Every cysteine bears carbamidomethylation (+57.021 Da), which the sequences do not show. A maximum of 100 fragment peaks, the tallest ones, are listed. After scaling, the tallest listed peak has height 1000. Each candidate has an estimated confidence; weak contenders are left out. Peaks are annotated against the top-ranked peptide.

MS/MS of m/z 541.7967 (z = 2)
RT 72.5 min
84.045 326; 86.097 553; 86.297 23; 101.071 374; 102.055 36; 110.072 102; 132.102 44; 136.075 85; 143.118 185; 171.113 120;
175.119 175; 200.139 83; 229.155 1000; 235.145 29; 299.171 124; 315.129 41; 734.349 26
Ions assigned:
132.102: y_1
229.155: y_2
171.113: b_2
299.171: b_3
143.118: a_2
315.129: internal AEN
84.045: immonium E-H2O
86.097: immonium L/I
101.071: immonium Q
102.055: immonium E
Proposed peptides:
1) GLQAENIQPL (good, 90%)
Modifications: none | Molecular formula: C47H79N13O16 | Theoretical neutral mass: 1081.5768 Da | Intensity explained: 84%

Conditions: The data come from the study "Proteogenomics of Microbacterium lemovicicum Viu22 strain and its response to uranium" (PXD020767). Organism of origin: Microbacterium sp. LEw-1055. Recorded for this sample: strain: Viu22. The digest was prepared with trypsin. Data were collected on Q Exactive HF.